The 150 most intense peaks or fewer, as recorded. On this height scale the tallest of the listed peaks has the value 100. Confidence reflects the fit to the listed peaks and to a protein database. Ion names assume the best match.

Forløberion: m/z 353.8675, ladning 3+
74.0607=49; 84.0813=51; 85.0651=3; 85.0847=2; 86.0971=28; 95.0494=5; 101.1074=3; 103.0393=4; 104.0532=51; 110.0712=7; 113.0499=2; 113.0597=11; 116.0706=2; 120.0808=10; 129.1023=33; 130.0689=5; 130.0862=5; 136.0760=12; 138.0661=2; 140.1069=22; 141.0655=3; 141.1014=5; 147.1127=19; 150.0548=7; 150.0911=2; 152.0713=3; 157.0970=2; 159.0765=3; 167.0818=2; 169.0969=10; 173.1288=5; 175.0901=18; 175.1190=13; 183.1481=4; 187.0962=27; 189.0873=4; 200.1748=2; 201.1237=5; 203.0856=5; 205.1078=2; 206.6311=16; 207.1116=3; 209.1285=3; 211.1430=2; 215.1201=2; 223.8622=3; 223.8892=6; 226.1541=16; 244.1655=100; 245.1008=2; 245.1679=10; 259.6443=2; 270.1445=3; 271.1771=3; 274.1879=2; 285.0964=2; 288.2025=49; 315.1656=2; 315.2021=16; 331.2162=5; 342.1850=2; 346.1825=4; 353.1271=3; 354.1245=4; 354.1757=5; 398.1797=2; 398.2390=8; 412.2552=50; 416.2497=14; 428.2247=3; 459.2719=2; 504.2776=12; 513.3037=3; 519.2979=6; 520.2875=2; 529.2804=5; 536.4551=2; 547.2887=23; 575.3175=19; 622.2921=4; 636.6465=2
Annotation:
y(1)+	147.1127
y(1)++	74.0607
y(2)+	244.1655
y(3)+	315.2021
y(4)+	412.2552
y(4)++	206.6311
y(5)+	513.3037
b(4)+	416.2497
b(5)+	547.2887
y(1)-H2O+	129.1023
y(1)-NH3+	130.0862
y(2)-H2O+	226.1541
b(2)-NH3+	211.1430
b(4)-H2O+	398.2390
b(5)-H2O+	529.2804
a(1)+	101.1074
a(2)+	200.1748
a(5)+	519.2979
internal PA-CO	141.1014
internal PA	169.0969
internal VT-CO	173.1288
internal TS	189.0873
internal VT	201.1237
internal TPA	270.1445
K-NH3 immonium	84.0813
M immonium	104.0532
K-NH3 immonium iso1	85.0847
y(2)+ iso1	245.1679
Peptide candidates: {"KVTSMTPAPK": "99%"}
PTMs: none
Error: +1.2 ppm
Bond coverage: 6 of 9
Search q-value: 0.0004
From protein: Large ribosomal subunit protein eL36A (RPL36A, P05745)
Protein positions: 16-25
Protein's organism: Saccharomyces cerevisiae
Order taken from the database: K1-S4

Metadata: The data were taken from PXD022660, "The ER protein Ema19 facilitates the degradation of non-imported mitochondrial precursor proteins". The study covers Chlamydomonas reinhardtii and Saccharomyces cerevisiae. The digest was prepared with trypsin. Mass spectrometer: Q Exactive HF. Fragments with a clear isotope pattern were recalculated as singly charged ions.